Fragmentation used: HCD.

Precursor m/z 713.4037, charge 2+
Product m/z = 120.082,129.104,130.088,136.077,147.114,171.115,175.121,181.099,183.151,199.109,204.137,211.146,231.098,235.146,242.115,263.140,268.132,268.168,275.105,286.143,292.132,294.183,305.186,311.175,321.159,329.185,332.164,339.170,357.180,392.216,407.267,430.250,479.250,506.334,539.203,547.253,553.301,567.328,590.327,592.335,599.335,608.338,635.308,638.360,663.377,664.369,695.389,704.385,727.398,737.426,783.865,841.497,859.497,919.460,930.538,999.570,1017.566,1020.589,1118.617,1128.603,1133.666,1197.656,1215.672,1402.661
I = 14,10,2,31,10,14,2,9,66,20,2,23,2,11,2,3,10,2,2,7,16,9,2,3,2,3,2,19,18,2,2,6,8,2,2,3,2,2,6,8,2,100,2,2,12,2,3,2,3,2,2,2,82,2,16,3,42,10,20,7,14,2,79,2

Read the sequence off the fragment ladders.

In neutral form, the 2+ precursor at m/z 713.4037 has a mass of 1424.793 Da.

y ions: C-terminus first, starting mass water plus a proton (19.018):
y1 147.114: +128.096 = K
y2 204.137: +57.023 = G
y3 305.186: +101.049 = T
y4 392.216: +87.030 = S
y5 479.250: +87.034 = S
y6 592.335: +113.085 = L/I
y7 663.377: +71.042 = A
y9 859.497: +196.120 = maybe P + V; order not shown
y10 930.538: +71.041 = A
y11 1017.566: +87.028 = S
y12 1118.617: +101.051 = T
y13 1215.672: +97.055 = P
What remains between the final y ion and the whole peptide (MH+)? 210.13 = maybe L/I + P; order not shown

b ions in order from the N-terminus, measured from a proton (1.007):
b2 211.146: +210.139 = maybe L/I + P; order not shown
b? 664.369: +453.223 = a gap of unknown composition

The complement of y 859.497 lies 97.06 from b 664.369: P
The complement of y 663.377 lies 99.06 from b 664.369: V

These steps get as far as (210.139 Da)PTSAPVALSSTGK, leaving the gaps open. L = Leu or Ile.

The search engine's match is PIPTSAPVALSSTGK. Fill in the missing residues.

210.139: PI, 210.137 by calculation
The peptide's calculated mass is 1424.787 Da.

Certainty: 0.99
Labelled peaks: 129.104 (y1-H2O+), 130.088 (y1-NH3+), 147.114 (y1+), 171.115 (internal VA), 181.099 (internal PT-H2O), 183.151 (a2+), 199.109 (internal PT), 204.137 (y2+), 211.146 (b2+), 268.132 (internal PTS-H2O), 268.168 (internal APV), 286.143 (internal PTS), 305.186 (y3+), 357.180 (internal PTSA), 392.216 (y4+), 430.250 (y9++), 479.250 (y5+), 553.301 (internal PTSAPV), 592.335 (y6+), 599.335 (y13-H2O++), 608.338 (y13++), 663.377 (y7+), 664.369 (b7+), 859.497 (y9+), 930.538 (y10+), 1017.566 (y11+), 1118.617 (y12+), 1197.656 (y13-H2O+), 1215.672 (y13+)